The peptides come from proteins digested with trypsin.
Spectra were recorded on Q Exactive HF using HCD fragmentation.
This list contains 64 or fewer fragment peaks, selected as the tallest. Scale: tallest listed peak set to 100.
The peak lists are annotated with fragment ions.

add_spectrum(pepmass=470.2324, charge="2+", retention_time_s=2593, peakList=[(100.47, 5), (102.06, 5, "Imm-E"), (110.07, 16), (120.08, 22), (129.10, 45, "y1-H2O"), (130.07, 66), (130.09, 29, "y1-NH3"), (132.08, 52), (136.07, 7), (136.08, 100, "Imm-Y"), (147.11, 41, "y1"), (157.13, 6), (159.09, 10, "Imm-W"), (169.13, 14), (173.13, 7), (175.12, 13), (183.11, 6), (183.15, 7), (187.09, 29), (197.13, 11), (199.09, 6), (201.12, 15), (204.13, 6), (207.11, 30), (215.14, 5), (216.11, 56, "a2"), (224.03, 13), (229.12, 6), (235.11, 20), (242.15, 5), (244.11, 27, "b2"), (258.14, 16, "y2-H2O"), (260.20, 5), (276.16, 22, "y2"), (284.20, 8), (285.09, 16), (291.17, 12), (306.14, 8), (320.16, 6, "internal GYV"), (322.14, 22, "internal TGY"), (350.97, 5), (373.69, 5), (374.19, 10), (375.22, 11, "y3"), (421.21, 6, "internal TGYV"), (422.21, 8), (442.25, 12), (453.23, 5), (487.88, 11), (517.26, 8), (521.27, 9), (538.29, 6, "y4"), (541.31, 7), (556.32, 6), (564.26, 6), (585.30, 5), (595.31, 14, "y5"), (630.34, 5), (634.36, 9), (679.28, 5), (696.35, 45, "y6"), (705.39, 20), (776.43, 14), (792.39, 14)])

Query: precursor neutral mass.
938.450 Da, which is the difference m/z − 1.00728 multiplied by 2.

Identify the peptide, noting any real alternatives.
GWTGYVEK (prob. 99%)
Further peaks fit a co-eluting peptide: YAALVMSGK (2+, m/z 470.25): 204.13: y2, 235.11: b2, 291.17: y3, 306.14: b3, 422.21: y4, 521.27: y5, 634.36: y6, 705.39: y7, 776.43: y8